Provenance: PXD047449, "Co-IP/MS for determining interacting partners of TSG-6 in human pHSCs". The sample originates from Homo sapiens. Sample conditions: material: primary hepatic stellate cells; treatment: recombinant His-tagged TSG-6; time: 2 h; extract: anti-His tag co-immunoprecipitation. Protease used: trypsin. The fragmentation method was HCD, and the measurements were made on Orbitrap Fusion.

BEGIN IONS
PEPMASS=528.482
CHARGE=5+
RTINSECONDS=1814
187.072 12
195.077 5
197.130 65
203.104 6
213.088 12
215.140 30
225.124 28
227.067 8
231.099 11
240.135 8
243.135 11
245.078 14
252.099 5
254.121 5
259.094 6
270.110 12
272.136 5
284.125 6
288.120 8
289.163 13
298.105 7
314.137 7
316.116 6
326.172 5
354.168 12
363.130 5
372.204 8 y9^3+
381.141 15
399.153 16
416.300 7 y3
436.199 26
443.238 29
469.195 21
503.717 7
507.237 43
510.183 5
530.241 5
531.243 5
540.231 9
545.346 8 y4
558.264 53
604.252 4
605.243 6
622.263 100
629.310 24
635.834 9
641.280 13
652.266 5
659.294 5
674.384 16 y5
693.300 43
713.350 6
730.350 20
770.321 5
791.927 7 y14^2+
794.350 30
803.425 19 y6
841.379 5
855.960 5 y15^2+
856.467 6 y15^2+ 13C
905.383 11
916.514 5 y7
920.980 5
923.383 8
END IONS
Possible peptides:
1) VAEKEELEQGSRPAPTLEEEKIR 0.90
Mods: none
Calculated mass: 2637.3610 Da
Explained intensity: 9%
Backbone bonds with an ion: 8 of 22
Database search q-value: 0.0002
Protein match: SH2 domain-containing protein 4A (SH2D4A, Q9H788)
Position in protein: 149-171
Organism: Homo sapiens
Order taken from the database: V1-E8, G10-A14, P15-T16, K21-R23